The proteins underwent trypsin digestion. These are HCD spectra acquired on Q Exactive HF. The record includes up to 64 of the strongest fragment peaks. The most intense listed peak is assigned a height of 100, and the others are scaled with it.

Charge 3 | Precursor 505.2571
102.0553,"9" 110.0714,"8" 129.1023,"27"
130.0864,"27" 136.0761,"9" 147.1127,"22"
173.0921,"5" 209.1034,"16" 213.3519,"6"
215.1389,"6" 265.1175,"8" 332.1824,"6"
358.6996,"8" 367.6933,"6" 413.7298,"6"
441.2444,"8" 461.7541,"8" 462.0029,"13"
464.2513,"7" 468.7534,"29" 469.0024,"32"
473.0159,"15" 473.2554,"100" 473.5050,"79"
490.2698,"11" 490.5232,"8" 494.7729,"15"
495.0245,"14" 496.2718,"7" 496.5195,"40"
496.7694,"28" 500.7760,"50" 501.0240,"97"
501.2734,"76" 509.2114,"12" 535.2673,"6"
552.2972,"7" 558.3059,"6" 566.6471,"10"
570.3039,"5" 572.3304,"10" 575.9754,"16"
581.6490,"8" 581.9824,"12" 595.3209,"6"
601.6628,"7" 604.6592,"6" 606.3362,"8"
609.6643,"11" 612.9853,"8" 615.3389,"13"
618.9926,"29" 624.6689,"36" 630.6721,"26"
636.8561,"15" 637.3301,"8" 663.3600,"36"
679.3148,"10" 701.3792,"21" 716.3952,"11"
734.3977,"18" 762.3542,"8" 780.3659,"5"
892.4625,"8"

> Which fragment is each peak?
ion	m/z
y1 +K	147.1127
y5	606.3362
y6 +G	663.3600
y6^2+	332.1824
y7 +A	734.3977
y9 +GT	892.4625
b2 +AH	209.1034
b5 +GQD	509.2114
b7 +LG	679.3148
b8 +T	780.3659
y1-18	129.1023
y1-17	130.0864
y7-18	716.3952
y7-18^2+	358.6996
y10-17^2+	494.7729
b8-18	762.3542
immonium H	110.0714

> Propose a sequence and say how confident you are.
- AHGQDLGTAGSCLRK [99%]

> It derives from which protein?
Collagen alpha-1(IV) chain (Col4a1, P02463), residues 1482 to 1496.